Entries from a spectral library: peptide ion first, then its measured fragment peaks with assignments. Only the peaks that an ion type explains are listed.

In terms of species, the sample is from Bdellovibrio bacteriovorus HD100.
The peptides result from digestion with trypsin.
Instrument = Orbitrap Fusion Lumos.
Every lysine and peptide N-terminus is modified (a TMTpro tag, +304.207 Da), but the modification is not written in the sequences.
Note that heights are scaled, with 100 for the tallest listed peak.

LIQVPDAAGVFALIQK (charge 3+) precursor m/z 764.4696
1268.749	5 <b10>,
1169.681	16 <b9>,
1112.659	6 <b8>,
1041.625	4 <b7>,
1023.653	8 <y6>,
970.589	5 <b6>,
876.584	8 <y5>,
805.546	15 <y4>,
758.508	100 <b4>,
730.515	5 <a4>,
692.461	28 <y3>,
659.440	34 <b3>,
579.377	49 <y2>,
562.350	15 <y2-NH3>,
531.381	15 <b2>,
451.319	48 <y1>,
418.298	8 <b1>,
412.181	21 <internal PDAAG>,
355.160	11 <internal PDAA>,
305.215	6 <tag ion>,
299.170	6 <internal AAGV>,
284.123	35 <internal PDA>
Chance of being right: 0.99

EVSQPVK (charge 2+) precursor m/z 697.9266
961.599	12 <y6>,
944.536	18 <b6>,
916.542	6 <a6>,
862.531	22 <y5>,
845.465	5 <b5>,
775.497	6 <y4>,
758.473	8 <y4-NH3>,
748.415	59 <b4>,
730.404	16 <b4-H2O>,
720.419	13 <a4>,
688.921	6 <parent-H2O++>,
647.440	100 <y3>,
620.357	23 <b3>,
602.346	5 <b3-H2O>,
592.361	2 <a3>,
550.388	3 <y2>,
533.324	25 <b2>,
505.330	8 <a2>,
451.319	39 <y1>,
434.256	44 <b1>,
406.261	6 <a1>,
305.214	10 <tag ion>
Chance of being right: 0.99

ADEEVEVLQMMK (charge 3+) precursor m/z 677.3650
1189.620	6 <b8>,
1076.540	30 <b7>,
1048.550	2 <a7>,
977.470	93 <b6>,
954.539	7 <y5>,
949.478	6 <a6>,
848.429	40 <b5>,
841.455	19 <y4>,
824.431	14 <y4-NH3>,
823.441	3 <y4-H2O>,
820.439	4 <a5>,
749.361	100 <b4>,
731.353	3 <b4-H2O>,
721.367	5 <a4>,
713.398	40 <y3>,
620.319	15 <b3>,
582.358	56 <y2>,
491.277	12 <b2>,
451.319	75 <y1>,
376.249	6 <b1>,
341.218	3 <internal VLQ>,
305.214	10 <tag ion>,
291.685	2 <y2++>,
260.106	2 <internal QM>,
242.149	10 <internal LQ>,
229.118	9 <internal EV>,
213.159	4 <internal VL>,
201.123	3 <internal EV-CO>
Chance of being right: 0.99